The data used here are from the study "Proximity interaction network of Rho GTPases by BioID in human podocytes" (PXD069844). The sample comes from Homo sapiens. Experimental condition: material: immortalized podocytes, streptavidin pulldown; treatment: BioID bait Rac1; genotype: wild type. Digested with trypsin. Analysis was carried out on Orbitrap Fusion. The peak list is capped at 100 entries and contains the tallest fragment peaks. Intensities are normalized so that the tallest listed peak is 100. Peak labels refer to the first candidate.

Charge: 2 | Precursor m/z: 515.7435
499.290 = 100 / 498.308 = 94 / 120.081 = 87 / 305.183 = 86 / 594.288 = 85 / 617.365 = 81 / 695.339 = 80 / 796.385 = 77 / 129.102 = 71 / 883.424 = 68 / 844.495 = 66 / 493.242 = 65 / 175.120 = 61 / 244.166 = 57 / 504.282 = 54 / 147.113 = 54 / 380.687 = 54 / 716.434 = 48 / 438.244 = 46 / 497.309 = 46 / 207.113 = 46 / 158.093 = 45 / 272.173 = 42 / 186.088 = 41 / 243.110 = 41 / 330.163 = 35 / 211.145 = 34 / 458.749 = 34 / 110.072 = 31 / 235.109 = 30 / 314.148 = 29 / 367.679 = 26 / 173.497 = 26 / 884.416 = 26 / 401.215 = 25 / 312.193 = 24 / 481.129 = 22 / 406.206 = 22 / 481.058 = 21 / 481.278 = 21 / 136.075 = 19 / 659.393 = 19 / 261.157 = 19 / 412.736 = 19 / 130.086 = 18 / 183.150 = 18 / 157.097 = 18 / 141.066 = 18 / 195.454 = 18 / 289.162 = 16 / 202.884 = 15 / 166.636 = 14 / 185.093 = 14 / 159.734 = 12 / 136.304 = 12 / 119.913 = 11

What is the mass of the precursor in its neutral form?
1029.472 Da, i.e. (m/z − 1.00728) × 2.

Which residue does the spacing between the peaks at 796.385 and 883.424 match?
A residue mass of 87.032, that of serine (S), matches the observed gap of 87.039.

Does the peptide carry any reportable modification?
No reportable modification.

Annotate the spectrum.
y1 +R 175.12
y4 +SSG 406.21
y5 +S 493.24
y6 +T 594.29
y7 +T 695.34
y8 +T 796.39
y9 +S 883.42
b2 +FS 235.11
y1-NH3 158.09
a2 207.11
F immonium 120.08

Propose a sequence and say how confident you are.
FSTTTSSSGR (99%)